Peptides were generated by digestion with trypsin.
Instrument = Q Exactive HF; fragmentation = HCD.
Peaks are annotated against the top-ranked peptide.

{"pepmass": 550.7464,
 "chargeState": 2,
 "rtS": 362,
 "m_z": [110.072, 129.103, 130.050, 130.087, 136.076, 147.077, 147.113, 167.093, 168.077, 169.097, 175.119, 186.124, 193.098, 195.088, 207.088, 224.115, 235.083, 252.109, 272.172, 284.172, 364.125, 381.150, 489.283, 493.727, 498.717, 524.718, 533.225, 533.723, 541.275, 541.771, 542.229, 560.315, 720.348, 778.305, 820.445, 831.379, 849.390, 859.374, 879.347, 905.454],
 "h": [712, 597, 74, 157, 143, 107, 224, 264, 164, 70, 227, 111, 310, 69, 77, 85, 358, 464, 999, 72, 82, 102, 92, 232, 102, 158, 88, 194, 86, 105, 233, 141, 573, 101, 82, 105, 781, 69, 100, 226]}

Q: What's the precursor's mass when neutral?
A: The expression (m/z − 1.00728) × 2 evaluates to 1099.478 Da.

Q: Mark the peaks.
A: y1 +R at 175.119, y4 +SIN at 489.283, y5 +A at 560.315, y6 +C[+57.0215] at 720.348, y7 +E at 849.390, y8²⁺ +H at 493.727, b2 +NH at 252.109, b3 +E at 381.150, y7-H2O at 831.379, b2-NH3 at 235.083, b3-NH3 at 364.125, a2 at 224.115, imm(H) at 110.072

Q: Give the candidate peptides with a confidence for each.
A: NHEC[+57.0215]ASINR
Assignment confidence: 99%

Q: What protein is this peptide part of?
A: Serine/threonine-protein phosphatase PP1-2 (GLC7, P32598), residues 123 to 131.

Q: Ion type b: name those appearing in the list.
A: b2 and b3.

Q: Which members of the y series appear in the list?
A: y1, y4, y5, y6, y7 and y8.

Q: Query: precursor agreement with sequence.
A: The theoretical m/z is 550.7487, which gives an error of -4.2 ppm.